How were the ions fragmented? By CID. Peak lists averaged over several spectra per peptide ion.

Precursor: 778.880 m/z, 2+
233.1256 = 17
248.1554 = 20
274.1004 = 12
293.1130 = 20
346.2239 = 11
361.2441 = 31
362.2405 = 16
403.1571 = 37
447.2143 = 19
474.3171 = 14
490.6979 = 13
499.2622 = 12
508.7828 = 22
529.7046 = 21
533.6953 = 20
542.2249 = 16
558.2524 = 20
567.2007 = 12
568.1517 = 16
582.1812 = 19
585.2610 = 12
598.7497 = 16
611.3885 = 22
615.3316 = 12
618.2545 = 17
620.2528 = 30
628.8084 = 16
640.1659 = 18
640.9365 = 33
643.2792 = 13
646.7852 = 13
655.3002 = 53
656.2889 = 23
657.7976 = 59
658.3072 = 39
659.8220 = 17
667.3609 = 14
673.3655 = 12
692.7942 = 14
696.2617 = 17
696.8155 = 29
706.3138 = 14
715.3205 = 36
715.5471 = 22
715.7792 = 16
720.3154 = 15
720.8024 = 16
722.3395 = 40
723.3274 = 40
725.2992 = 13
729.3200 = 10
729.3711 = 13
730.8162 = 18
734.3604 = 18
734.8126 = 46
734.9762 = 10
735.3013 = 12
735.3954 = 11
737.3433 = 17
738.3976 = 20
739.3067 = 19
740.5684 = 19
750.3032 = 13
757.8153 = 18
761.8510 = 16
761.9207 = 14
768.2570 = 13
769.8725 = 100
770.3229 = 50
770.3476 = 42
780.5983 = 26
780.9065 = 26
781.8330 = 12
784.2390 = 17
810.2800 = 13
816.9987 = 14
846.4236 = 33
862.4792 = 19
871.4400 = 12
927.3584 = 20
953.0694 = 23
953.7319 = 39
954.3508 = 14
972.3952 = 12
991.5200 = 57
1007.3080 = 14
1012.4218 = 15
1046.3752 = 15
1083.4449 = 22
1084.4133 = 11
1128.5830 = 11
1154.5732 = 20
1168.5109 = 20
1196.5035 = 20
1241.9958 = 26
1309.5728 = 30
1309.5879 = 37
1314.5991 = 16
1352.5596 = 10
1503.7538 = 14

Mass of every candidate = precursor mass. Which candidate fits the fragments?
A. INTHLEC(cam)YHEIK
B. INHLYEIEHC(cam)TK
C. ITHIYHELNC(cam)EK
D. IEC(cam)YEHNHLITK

IEC(cam)YEHNHLITK, labeled D. Matched b and y fragment ions: 2 for A, 4 for B, 1 for C and 17 for D.

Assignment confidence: 0.99
Assigned peaks:
| m/z | ion |
|---|---|
| 248.16 | y2 |
| 361.24 | y3 |
| 474.32 | y4 |
| 611.39 | y5 |
| 862.48 | y7 |
| 991.52 | y8 |
| 1154.57 | y9 |
| 1314.60 | y10 |
| 657.80 | y10(2+) |
| 722.34 | y11(2+) |
| 403.16 | b3 |
| 1083.44 | b8 |
| 542.22 | b8(2+) |
| 1196.50 | b9 |
| 598.75 | b9(2+) |
| 1309.59 | b10 |
| 655.30 | b10(2+) |
| 533.70 | b8-17(2+) |
| 646.79 | b10-17(2+) |
| 696.82 | b11-18(2+) |
| 1168.51 | a9 |
| 769.87 | precursor-18(2+) |
| 770.35 | precursor-17(2+) |
| 582.18 | int EC(cam)YE |
| 658.31 | y10(2+) M+1 |